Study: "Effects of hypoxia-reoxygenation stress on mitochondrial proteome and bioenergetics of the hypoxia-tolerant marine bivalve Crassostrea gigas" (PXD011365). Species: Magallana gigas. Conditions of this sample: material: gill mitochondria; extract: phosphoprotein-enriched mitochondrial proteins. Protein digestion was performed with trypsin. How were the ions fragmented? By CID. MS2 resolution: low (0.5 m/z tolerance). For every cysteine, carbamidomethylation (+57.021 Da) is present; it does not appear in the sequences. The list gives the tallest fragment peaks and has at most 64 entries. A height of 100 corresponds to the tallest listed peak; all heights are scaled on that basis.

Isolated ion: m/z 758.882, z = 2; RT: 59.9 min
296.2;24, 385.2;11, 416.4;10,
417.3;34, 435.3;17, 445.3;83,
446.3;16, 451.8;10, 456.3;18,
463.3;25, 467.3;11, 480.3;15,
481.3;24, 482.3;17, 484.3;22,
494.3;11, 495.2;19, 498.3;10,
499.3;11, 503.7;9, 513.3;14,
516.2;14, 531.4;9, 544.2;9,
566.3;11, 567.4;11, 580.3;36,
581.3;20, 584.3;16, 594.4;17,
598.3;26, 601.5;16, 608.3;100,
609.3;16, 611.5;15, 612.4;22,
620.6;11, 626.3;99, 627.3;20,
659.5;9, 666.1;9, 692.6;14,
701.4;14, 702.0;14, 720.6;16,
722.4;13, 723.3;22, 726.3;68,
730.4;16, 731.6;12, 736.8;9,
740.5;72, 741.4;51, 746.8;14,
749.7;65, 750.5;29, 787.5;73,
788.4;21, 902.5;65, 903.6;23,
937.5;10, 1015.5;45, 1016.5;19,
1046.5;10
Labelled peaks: y3 +QLR (416.4); y4 +D (531.4); y5 +K (659.5); y7 +GA (787.5); y8 +N[Deamidated] (902.5); y8²⁺ (451.8); y9 +L (1015.5); y11²⁺ +SV (601.5); y12²⁺ +E (666.1); y13²⁺ +A (701.4); y4-H2O (513.3); b5-H2O (484.3); y6 or b7 (730.4); prec-H2O²⁺ (749.7); y7 M+1 (788.4); y8 M+1 (903.6); y9 M+1 (1016.5)
Call: DAESVLN[Deamidated]GAKDQLR [strong]
PTMs: deamidation on N7
Calculated mass: 1515.7529 Da
Share of listed intensity explained: 28%
Bonds covered: 9 of 13
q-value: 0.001
Stretches of unproven order: S4-V5, G8-A9, Q12-R14